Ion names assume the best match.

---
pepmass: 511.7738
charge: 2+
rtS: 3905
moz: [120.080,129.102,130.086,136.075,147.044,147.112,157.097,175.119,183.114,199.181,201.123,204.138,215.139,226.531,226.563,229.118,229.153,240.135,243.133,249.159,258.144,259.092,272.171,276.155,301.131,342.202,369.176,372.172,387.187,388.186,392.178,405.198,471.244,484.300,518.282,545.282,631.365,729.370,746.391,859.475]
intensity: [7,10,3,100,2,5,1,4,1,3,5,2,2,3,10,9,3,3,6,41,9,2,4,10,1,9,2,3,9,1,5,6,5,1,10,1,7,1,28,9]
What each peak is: y1 147.112, y2 276.155, y3 405.198, y4 518.282, y5 631.365, y6 746.391, y7 859.475, b3 392.178, y1-H2O 129.102, y1-NH3 130.086, y2-H2O 258.144, y3-H2O 387.187, a2 249.159, int. LD-CO 201.123, int. LE-CO 215.139, int. LD 229.118, int. LE 243.133, int. EE 259.092, int. LDI 342.202, int. DILE 471.244, imm(Y) 136.075
Leading candidate: YLDILEEK
Certainty: confident
Other candidates: none
PTMs: none; Theoretical neutral mass: 1021.5332 Da; Bond coverage: 7 of 7; Organism: Fervidobacterium changbaicum; Neutral mass: 1021.533 Da; Stretches of unproven order: none

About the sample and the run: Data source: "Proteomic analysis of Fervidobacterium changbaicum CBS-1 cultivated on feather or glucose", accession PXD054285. The specimen is from Fervidobacterium changbaicum. Conditions of this sample: strain: CBS-1; genome: CP026721. Protein digestion was performed with trypsin. Measurements were performed with Orbitrap Exploris 480 as the instrument.